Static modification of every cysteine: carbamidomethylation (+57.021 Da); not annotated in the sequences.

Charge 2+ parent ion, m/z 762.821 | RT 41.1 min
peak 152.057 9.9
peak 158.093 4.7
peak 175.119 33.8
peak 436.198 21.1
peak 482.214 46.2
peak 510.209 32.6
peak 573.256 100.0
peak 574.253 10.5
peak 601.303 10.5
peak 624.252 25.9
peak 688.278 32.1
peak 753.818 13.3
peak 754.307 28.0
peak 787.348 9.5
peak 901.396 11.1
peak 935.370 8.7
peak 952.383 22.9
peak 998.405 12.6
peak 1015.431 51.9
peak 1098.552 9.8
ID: [Gln->pyro-Glu]-QGFGHNNVDHCTR
Posterior probability: 99%
Formula: C62H89N23O21S
Monoisotopic mass: 1523.6324 Da
Cleavages seen: 7 of 12
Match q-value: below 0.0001
Neutral mass: 1523.627 Da
Order taken from the database: Q1-H5, C11-T12
Identified fragments:
- y1-NH3, 158.093
- y1, 175.119
- y3, 436.198
- a5, 482.214
- b5, 510.209
- y4, 573.256
- b6, 624.252
- y5, 688.278
- precursor-H2O²⁺, 753.818
- precursor-NH3²⁺, 754.307
- y6, 787.348
- y7, 901.396
- b9-NH3, 935.370
- b9, 952.383
- y8-NH3, 998.405
- y8, 1015.431

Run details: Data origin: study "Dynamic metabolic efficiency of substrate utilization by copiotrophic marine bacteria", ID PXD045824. Species in the dataset: Alteromonas macleodii and Ruegeria pomeroyi DSS-3. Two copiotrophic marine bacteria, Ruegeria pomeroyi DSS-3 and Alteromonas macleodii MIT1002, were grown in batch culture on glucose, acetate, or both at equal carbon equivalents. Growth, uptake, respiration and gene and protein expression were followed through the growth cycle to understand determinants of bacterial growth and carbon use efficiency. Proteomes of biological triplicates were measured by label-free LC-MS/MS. Recorded for this sample: strain: DSS-3; material: cells; medium: acetate. The protein sample was treated with trypsin for digestion. Acquired on Orbitrap Fusion.